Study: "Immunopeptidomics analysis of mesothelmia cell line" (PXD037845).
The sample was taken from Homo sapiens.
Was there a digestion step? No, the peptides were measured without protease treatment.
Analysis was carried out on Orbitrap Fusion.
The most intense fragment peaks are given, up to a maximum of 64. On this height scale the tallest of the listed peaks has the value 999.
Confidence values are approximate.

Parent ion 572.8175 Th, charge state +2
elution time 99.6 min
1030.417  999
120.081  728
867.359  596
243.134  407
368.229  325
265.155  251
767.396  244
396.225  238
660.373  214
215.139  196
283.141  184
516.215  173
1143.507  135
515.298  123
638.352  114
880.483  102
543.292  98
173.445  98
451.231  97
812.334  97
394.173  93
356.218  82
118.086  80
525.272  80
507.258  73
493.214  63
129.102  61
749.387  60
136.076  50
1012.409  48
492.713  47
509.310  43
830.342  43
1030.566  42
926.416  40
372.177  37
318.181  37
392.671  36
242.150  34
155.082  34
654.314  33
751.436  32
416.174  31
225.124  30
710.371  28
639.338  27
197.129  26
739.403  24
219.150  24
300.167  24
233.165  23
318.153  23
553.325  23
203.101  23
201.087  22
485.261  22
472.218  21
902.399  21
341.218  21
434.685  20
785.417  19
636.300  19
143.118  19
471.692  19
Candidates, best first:
* LELEPGAGLFV (confidence 0.99)
Modified residues: none
Chemical formula: C54H85N11O16
Precursor mass error: +2.5 ppm
Cleavages seen: 8 of 10
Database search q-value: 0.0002
Protein: Collagen alpha-1(XVIII) chain (COL18A1, P39060)
Protein positions: 610-620
Fragment ions: 120.08 [imm F], 243.13 [b2], 265.16 [y2], 767.40 [b8], 396.23 [int PGAGL], 660.37 [y7], 215.14 [a2], 283.14 [int PGAG], 880.48 [b9], 543.29 [int PGAGLF], 356.22 [b3], 118.09 [y1], 749.39 [b8-H2O], 372.18 [int ELE], 318.18 [int GLF], 242.15 [int AGL], 225.12 [b2-H2O], 710.37 [b7], 639.34 [b6], 739.40 [a8], 485.26 [b4]